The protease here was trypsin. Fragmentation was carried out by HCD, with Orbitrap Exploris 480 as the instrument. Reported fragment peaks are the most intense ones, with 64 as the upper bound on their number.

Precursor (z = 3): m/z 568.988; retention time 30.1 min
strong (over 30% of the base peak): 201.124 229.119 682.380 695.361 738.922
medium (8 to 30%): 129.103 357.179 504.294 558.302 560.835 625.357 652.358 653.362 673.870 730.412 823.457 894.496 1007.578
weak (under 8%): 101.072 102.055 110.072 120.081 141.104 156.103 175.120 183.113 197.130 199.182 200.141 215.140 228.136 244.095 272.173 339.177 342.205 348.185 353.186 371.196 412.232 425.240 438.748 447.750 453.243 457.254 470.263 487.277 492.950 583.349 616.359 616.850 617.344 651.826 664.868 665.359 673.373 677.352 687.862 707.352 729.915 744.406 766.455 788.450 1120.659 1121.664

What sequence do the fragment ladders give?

For precursor m/z 568.988 and charge 3+: neutral mass 1703.942 Da.

y ions in order from the C-terminus, measured from water plus a proton (19.018):
y1 175.120: +156.102 = R
y2 272.173: +97.053 = P
y4 457.254: +185.081 = a gap (could be A + N, or G + Q, in either order)
y5 558.302: +101.048 = T
y6 695.361: +137.059 = H
y7 823.457: +128.096 = K
y8 894.496: +71.039 = A
y9 1007.578: +113.082 = L/I
y10 1120.659: +113.081 = L/I
Gap between the last y ion and the whole peptide (MH+): 584.29 = an unread stretch

Beginning at a proton (1.007), read the b ions from the N-terminus:
b2 229.119: +228.112 = a gap (could be D + L/I, or E + V, or M + P, in either order)
b3 342.205: +113.086 = L/I

Between the cleavages of b 342.205 and y 1120.659, by the precursor mass: 243.09 = a gap (could be D + Q, or E + N, or G + W, in either order)

Sequence with mass gaps: <228.112>L<243.09>LLAKHT<185.081>PR. Mass does not tell L from I, so L stands for either.

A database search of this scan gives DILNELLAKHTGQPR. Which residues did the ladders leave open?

228.112: DI, 228.111 by calculation
243.09: NE, 243.086 by calculation
185.081: GQ, 185.080 by calculation
Calculated mass 1703.932 Da; observed 1703.942 Da.

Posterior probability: 99%
Peak annotations:
201.12  a2+
738.92  y13++
682.38  y12++
695.36  y6+
229.12  b2+
894.50  y8+
560.84  y10++
357.18  int LNE
625.36  y11++
823.46  y7+
558.30  y5+
653.36  b12++
673.87  y12-NH3++
730.41  y13-NH3++
1007.58  y9+
504.29  y9++
244.10  int NE
228.14  int LN
470.26  int ILNE
457.25  y4+
447.75  y8++
729.92  y13-H2O++
492.95  y13+++
348.19  y6++
272.17  y2+
673.37  y12-H2O++
616.85  y11-NH3++
342.21  b3+
200.14  int AK
412.23  y7++
101.07  Q immonium
339.18  y6-H2O++
110.07  H immonium
175.12  y1+
677.35  y6-H2O+
1121.66  y10+ iso1
1120.66  y10+
102.06  E immonium
438.75  y8-H2O++